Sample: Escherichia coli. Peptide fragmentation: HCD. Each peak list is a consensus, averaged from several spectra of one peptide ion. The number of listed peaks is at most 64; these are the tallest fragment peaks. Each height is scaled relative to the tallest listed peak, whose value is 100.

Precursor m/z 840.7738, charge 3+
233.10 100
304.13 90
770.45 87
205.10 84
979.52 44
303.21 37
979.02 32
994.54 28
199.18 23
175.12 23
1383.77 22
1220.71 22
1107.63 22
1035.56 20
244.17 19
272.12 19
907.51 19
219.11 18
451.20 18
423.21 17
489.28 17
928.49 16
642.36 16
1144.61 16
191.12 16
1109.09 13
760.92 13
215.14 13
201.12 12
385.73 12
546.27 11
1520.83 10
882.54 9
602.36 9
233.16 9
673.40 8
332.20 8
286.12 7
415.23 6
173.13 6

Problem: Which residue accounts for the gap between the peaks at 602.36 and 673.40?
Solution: Spacing 71.04 -> alanine (A), residue mass 71.04.

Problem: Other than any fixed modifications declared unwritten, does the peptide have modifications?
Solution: The answer is no.

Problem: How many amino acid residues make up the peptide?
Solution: The peptide has 22 residues.

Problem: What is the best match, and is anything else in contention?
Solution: TMAFLTSTFHYLLSHPAIADRK
Confidence in the match: 0.99

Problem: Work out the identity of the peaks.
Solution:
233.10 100 b2
304.13 90 b3
770.45 87 y7
205.10 84 a2
979.52 44 y17^2+ isotope
303.21 37 y2
979.02 32 y17^2+
994.54 28 y9
199.18 23 ?
175.12 23 ?
1383.77 22 y12
1220.71 22 y11
1107.63 22 y10
1035.56 20 y18^2+
244.17 19 ?
272.12 19 ?
907.51 19 y8
219.11 18 internal AF
451.20 18 b4
423.21 17 a4
489.28 17 y4
928.49 16 y16^2+
642.36 16 ?
1144.61 16 y20^2+
191.12 16 internal AF-CO
1109.09 13 y19^2+
760.92 13 y13^2+
215.14 13 internal LT
201.12 12 internal LS
385.73 12 y7^2+
546.27 11 b5-H2O
1520.83 10 y13
882.54 9 ?
602.36 9 y5
233.16 9 ?
673.40 8 y6
332.20 8 internal AFL
286.12 7 b3-H2O
415.23 6 ?
173.13 6 internal LS-CO

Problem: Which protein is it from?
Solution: ATP-dependent RNA helicase RhlB (rhlB, P0A8J8), residues 60 to 81.

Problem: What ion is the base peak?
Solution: For m/z 233.10, the assignment is b2: the first 2 residues (TM), charge 1+.